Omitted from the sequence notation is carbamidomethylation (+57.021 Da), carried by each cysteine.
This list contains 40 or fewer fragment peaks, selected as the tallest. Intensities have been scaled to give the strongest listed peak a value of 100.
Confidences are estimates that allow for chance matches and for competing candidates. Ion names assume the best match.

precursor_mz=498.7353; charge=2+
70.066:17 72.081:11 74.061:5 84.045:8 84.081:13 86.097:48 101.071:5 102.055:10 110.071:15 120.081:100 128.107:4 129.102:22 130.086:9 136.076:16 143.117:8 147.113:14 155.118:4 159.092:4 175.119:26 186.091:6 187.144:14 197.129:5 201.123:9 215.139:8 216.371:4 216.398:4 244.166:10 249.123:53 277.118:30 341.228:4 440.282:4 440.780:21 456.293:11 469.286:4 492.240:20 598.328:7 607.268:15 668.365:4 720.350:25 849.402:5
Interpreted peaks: 74.061 -> imm. T, 84.045 -> imm. E-H2O, 86.097 -> imm. L/I, 102.055 -> imm. E, 120.081 -> imm. F, 175.119 -> y1, 249.123 -> a2, 277.118 -> b2, 492.240 -> y4, 607.268 -> y5, 720.350 -> y6
Best candidate: FELDTSER 99%
Calculated mass: 995.4560 Da | Error: +0.1 ppm | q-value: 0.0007 | Source protein: Dolichyl-diphosphooligosaccharide--protein glycosyltransferase subunit 2 (Rpn2, Q9DBG6)

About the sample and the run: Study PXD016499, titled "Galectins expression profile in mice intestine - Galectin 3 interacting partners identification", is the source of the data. Source species: Mus musculus. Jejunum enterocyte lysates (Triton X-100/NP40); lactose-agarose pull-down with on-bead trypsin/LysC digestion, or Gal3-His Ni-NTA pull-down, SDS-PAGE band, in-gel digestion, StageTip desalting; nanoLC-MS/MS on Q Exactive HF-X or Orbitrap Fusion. Sample details: strain: C57BL/6; material: jejunum enterocytes. The enzyme used for digestion was trypsin. Precursors were fragmented using HCD.